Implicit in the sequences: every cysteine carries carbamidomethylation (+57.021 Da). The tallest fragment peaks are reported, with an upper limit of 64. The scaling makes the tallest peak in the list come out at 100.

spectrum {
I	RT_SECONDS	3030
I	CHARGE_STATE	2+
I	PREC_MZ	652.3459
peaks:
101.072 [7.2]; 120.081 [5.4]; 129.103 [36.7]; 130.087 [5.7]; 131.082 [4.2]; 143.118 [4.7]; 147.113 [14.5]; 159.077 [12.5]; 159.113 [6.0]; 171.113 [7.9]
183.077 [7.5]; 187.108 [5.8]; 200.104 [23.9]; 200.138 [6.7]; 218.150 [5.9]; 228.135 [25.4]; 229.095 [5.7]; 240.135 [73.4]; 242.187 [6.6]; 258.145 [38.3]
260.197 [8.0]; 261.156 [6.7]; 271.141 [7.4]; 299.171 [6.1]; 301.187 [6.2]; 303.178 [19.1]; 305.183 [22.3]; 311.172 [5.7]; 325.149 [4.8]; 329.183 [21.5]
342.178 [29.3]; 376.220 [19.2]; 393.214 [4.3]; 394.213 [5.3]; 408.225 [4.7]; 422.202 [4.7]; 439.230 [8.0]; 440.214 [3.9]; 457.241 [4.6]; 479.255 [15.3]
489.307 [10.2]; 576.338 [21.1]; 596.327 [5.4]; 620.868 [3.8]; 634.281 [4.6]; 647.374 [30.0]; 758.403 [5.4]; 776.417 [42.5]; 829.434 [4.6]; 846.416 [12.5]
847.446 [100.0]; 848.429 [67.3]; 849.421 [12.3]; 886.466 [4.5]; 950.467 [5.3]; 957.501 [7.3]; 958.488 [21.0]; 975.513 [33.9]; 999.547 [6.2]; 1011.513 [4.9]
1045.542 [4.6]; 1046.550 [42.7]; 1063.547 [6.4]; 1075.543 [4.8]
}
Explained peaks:
mz,ion
147.113,y1
218.150,y2
305.183,y3
376.220,y4
489.307,y5
576.338,y6
647.374,y7
776.417,y8
847.446,y9
975.513,y10
1046.550,y11
159.077,b2
258.145,b3
329.183,b4
457.241,b5
129.103,y1-H2O
130.087,y1-NH3
200.138,y2-H2O
758.403,y8-H2O
957.501,y10-H2O
958.488,y10-NH3
479.255,y10-H2O++
240.135,b3-H2O
311.172,b4-H2O
439.230,b5-H2O
440.214,b5-NH3
131.082,a2
301.187,a4
143.118,int. VA-CO
159.113,int. SV-CO
171.113,int. VA
187.108,int. SV
200.104,int. AQ
271.141,int. AQA
299.171,int. VAQ
101.072,imm(Q)
Likeliest peptide: ASVAQAEASLASAK (0.99)
Mods: none; Elemental formula: C54H94N16O21; Error: -0.5 ppm; Backbone bonds with an ion: 12 of 13; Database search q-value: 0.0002; Protein's organism: Segatella baroniae; Measured neutral mass: 1302.677 Da

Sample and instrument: Sample origin: Segatella baroniae B14. Sample conditions: strain: B14; material: cells; medium: M2-B. Proteins were digested with trypsin. The spectra come from Q Exactive HF, and fragmentation was by HCD.